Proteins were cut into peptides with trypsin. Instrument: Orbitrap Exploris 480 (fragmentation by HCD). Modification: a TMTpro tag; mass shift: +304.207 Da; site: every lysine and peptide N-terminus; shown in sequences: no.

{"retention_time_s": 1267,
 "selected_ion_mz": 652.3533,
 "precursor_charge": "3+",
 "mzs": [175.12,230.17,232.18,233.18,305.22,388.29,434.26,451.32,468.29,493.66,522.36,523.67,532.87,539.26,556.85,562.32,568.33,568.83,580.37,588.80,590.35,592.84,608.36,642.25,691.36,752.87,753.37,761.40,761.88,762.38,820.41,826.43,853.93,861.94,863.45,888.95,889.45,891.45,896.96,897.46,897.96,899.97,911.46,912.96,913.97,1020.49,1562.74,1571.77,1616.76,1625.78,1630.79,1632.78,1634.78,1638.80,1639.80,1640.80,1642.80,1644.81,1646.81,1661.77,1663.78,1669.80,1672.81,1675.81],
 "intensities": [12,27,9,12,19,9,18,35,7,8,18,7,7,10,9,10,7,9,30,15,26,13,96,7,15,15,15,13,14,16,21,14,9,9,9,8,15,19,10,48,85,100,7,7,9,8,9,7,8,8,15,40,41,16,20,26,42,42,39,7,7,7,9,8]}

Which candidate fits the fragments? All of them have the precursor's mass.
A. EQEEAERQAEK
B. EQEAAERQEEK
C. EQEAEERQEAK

Choice A (EQEEAERQAEK).

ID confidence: 99%
Marked peaks: 451.32 is y1 | 580.37 is y2 | 468.29 is y5²⁺ | 568.33 is y7²⁺ | 761.40 is y10²⁺ | 434.26 is b1 | 562.32 is b2 | 691.36 is b3 | 820.41 is b4 | 891.45 is b5 | 1020.49 is b6 | 588.80 is b7²⁺ | 752.87 is b10²⁺ | 863.45 is a5 | 305.22 is whole tag | 568.83 is y7²⁺ iso1 | 753.37 is b10²⁺ iso1